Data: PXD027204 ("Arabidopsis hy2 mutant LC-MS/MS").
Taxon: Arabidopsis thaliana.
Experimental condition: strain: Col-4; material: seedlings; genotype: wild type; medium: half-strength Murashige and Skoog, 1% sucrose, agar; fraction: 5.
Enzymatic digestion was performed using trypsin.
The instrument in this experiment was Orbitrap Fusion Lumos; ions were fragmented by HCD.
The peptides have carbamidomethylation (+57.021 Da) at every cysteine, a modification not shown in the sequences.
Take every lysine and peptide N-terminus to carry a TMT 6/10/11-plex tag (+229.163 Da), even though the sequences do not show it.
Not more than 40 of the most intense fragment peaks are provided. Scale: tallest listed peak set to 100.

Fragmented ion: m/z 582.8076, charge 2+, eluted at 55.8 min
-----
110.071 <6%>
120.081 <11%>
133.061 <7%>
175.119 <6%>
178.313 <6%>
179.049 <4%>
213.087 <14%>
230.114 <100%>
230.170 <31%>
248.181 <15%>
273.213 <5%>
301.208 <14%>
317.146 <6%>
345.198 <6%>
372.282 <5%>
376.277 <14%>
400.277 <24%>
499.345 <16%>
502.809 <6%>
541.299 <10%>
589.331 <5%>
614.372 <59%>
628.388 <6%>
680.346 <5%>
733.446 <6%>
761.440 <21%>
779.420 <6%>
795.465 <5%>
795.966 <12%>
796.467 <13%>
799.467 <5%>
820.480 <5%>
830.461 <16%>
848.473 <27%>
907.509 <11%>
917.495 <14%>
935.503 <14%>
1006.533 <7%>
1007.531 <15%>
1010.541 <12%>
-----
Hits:
1. AVVDFSSPN, probability 0.99
Chemical formula: C49[13C]4H82N11[15N]O17 | Intensity explained: 71% | Bonds covered: 8 of 8 | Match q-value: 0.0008 | Termini: one end was not made by the enzyme | Residues the ladder does not order: none
Peak identities:
ion	m/z
y2	230.114
b4	614.372
cleaved tag	230.170
b6	848.473
b2	400.277
b5	761.440
b3	499.345
b6-H2O	830.461
b7-H2O	917.495
y2-NH3	213.087
b1	301.208
b7	935.503
a7	907.509
immonium F	120.081
y1	133.061
y3	317.146
a5	733.446
a2	372.282
a6	820.480
a1	273.213